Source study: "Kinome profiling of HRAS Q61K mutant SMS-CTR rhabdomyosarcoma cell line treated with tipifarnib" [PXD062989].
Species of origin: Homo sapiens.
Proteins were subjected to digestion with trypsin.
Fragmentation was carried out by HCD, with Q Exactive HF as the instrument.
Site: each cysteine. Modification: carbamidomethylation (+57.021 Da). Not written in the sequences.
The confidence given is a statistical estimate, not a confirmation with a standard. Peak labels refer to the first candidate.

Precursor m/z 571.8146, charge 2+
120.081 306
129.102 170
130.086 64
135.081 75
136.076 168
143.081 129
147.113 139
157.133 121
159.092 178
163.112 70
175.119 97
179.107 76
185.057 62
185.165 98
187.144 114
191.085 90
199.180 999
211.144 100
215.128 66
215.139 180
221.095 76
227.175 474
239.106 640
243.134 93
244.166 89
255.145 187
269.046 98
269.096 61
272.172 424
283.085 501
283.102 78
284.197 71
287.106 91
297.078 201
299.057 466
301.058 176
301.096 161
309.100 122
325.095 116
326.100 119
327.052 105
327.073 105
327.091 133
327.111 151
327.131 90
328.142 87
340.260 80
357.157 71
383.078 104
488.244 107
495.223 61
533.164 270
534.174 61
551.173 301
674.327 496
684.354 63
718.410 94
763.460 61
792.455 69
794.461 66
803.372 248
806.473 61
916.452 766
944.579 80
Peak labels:
ion	m/z
immonium W	159.092
y1	175.119
a2	199.180
b2	227.175
y2-NH3	255.145
y2	272.172
b3	340.260
y4	488.244
y5	674.327
y6	803.372
y7	916.452
Best hit: LILEWSEPR
Chance of being right: 0.99
Molecular formula: C53H83N13O15 | Calculated mass: 1141.6132 Da | Mass error: +1.3 ppm | Protein: Ephrin type-B receptor 3 (EPHB3, P54753) | Location: 355-363 | Protein's organism: Homo sapiens | Precursor neutral mass: 1141.615 Da | Peptide ends: one end was not made by the enzyme | Residues the ladder does not order: S6-E7